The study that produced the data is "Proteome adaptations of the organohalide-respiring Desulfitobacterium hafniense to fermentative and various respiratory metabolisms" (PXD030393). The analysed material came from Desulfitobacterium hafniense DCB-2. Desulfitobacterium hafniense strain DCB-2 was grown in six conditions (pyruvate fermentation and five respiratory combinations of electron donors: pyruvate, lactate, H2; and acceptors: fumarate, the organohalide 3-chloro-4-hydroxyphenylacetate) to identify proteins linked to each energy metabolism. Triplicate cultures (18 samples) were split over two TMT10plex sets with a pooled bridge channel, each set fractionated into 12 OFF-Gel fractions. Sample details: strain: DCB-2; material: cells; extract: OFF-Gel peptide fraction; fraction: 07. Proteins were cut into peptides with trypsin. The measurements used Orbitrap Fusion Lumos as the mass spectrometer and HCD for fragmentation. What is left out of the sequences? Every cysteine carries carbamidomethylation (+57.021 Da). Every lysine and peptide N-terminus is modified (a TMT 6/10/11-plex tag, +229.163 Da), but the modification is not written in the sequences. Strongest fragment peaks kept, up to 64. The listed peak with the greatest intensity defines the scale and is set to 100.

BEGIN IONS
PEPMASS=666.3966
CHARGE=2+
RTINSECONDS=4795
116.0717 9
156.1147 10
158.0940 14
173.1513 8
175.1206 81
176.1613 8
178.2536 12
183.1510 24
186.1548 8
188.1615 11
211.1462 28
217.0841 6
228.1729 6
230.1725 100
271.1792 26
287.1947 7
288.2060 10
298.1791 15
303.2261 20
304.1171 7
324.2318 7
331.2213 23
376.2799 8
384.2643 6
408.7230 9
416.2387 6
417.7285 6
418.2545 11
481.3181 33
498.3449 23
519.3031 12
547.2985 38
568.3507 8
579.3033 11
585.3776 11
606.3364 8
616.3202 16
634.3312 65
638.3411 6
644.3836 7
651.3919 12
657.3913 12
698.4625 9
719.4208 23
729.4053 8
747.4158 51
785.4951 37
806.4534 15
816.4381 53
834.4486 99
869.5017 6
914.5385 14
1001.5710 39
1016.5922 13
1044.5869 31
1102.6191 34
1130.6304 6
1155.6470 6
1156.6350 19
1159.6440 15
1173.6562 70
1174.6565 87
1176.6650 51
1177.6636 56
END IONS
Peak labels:
y1	175.1206
y2	288.2060
y4	498.3449
y5	585.3776
y6	698.4625
y7	785.4951
y8	914.5385
y9	1001.5710
b1	331.2213
b2	418.2545
b3	547.2985
b4	634.3312
b5	747.4158
b6	834.4486
b8	1044.5869
y1-NH3	158.0940
y2-NH3	271.1792
y3-NH3	384.2643
y4-NH3	481.3181
y5-NH3	568.3507
b4-H2O	616.3202
b5-H2O	729.4053
b6-H2O	816.4381
a1	303.2261
a3	519.3031
a4	606.3364
a5	719.4208
a6	806.4534
a8	1016.5922
parent-H2O^2	657.3913
PL-CO internal	183.1510
PL internal	211.1462
SE internal	217.0841
LSP internal	298.1791
SES internal	304.1171
PLI internal	324.2318
cleaved tag	230.1725
Interpretation: TSESLSPLIR (confidence 0.99)
PTMs: only the fixed ones
Elemental formula: C55[13C]4H103N14[15N]O19
Share of listed intensity explained: 67%
Bonds covered: 8 of 9
Organism: Desulfitobacterium hafniense